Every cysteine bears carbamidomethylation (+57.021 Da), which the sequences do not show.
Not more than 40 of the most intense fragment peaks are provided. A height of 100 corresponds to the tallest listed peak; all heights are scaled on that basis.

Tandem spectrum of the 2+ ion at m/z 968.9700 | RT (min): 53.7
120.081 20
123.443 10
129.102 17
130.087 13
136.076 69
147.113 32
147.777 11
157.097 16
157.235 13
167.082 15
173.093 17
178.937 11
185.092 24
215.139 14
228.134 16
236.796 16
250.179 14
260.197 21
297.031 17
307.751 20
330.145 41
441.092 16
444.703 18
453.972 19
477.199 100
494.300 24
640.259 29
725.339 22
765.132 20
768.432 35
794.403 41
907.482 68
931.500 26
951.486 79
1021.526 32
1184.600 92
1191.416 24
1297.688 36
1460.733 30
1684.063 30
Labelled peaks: y(1)-H2O at 129.102 | y(1)-NH3 at 130.087 | Imm-Y at 136.076 | y(1) at 147.113 | a(2) at 157.097 | b(2)-H2O at 167.082 | b(2) at 185.092 | internal-NL at 228.134 | y(2) at 260.197 | b(3)-H2O at 330.145 | b(4) at 477.199 | y(4) at 494.300 | b(5) at 640.259 | y(7) at 794.403 | y(8) at 907.482 | y(9) at 1021.526 | y(10) at 1184.600 | y(11) at 1297.688 | y(12) at 1460.733
Plausible peptides:
1. PSYEYLYNLGDQYALK	almost certain
Modified residues: none
Molecular formula: C91H129N19O28
Backbone bonds with an ion: 10 of 15
Protein match: Dolichyl-diphosphooligosaccharide--protein glycosyltransferase subunit 1 (RPN1, P04843)

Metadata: Organism of origin: Homo sapiens. Fragmentation technique: HCD.